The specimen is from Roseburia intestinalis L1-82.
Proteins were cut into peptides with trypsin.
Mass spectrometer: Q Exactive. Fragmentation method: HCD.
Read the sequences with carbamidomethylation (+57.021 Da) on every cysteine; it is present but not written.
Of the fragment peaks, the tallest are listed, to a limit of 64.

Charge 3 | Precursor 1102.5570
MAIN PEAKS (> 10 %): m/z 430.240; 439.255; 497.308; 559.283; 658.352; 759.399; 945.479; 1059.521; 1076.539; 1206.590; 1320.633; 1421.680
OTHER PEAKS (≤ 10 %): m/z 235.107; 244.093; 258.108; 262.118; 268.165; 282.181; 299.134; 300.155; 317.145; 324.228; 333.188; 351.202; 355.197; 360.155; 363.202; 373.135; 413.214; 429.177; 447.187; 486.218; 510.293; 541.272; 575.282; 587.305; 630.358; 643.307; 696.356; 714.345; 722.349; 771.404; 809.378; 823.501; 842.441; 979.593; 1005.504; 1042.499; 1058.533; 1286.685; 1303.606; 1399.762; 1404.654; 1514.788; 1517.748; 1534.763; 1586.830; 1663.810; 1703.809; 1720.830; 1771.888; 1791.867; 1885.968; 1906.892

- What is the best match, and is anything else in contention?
  1) YAKPDFSPVAPLLDAGELTNFNWTVEPGTR (99%)

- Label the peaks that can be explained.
  235.107 = b2 | 244.093 = int(DAG) | 258.108 = int(AGE) | 262.118 = int(NF) | 268.165 = int(PVA) | 282.181 = int(APL) | 300.155 = int(LDA) | 324.228 = int(PLL) | 333.188 = y3 | 355.197 = int(SPVA) | 360.155 = int(PDF) | 363.202 = b3 | 373.135 = int(DAGE) | 413.214 = y4-NH3 | 430.240 = y4 | 439.255 = int(PLLD) | 447.187 = int(PDFS) | 510.293 = int(PLLDA) | 541.272 = y5-H2O | 559.283 = y5 | 575.282 = b5 | 587.305 = b11 2+ | 643.307 = int(PDFSPV) | 658.352 = y6 | 722.349 = b6 | 759.399 = y7 | 809.378 = b7 | 945.479 = y8 | 1005.504 = b9 | 1042.499 = y9-NH3 | 1058.533 = b10-H2O | 1059.521 = y9 | 1076.539 = b10 | 1206.590 = y10 | 1286.685 = b12 | 1303.606 = y11-NH3 | 1320.633 = y11 | 1399.762 = b13 | 1404.654 = y12-NH3 | 1421.680 = y12 | 1514.788 = b14 | 1517.748 = y13-NH3 | 1534.763 = y13 | 1663.810 = y14 | 1703.809 = y15-NH3 | 1720.830 = y15 | 1771.888 = b17 | 1791.867 = y16 | 1906.892 = y17

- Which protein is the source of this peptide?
  Peptidase, M56 family (RIL182_03227, C7G782), residues 361 to 390.

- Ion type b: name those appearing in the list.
  b2, b3, b5, b6, b7, b9, b10, b11, b12, b13, b14 and b17.